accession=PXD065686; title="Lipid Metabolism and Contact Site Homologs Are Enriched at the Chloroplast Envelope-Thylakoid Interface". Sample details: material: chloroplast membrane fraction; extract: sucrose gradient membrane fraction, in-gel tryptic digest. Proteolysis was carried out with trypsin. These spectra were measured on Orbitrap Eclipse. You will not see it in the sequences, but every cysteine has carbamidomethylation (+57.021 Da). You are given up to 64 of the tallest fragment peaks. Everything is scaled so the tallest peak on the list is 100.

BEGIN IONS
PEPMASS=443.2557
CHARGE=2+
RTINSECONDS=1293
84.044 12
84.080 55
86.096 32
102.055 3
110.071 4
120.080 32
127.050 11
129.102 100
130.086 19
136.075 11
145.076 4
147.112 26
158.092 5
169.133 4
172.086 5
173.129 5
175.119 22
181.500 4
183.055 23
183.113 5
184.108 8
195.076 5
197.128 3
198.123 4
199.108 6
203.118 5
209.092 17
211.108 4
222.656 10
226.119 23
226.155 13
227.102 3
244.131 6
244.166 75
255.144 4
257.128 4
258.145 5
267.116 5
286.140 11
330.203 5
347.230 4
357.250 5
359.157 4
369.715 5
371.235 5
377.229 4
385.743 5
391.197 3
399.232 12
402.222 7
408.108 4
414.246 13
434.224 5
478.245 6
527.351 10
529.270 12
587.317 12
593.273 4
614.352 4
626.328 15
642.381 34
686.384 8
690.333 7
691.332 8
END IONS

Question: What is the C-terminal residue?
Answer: It is lysine (K).

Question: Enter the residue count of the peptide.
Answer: 8 residues.

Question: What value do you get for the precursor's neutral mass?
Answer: 884.497 Da, calculated as (m/z − 1.00728) × 2.

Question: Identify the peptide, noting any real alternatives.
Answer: DKN(+0.98)GLLPK
Estimated confidence: 99%

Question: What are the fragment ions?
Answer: 129.102 y1-H2O | 244.166 y2 | 84.080 immonium K-NH3 | 642.381 y6 | 86.096 immonium L/I | 147.112 y1 | 226.119 b2-H2O | 130.086 y1-NH3 | 226.155 y2-H2O | 529.270 b5 | 286.140 int N(+0.98)GL | 527.351 y5 | 244.131 b2 | 385.743 y7++ | 357.250 y3 | 359.157 b3 | 377.229 y7-NH3++ | 227.102 b2-NH3

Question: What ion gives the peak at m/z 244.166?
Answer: m/z 244.166 is y2: the last 2 residues (PK), charge 1+.

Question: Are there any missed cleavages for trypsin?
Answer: Uncut after K2; total 1.

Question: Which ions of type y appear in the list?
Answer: y1, y2, y3, y5, y6 and y7.

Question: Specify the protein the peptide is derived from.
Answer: Peroxygenase 5 (KIW84_061258, A0A9D5A3Y6, Pisum sativum), residues 174 to 181 (not unique: other genes encoding it, 1).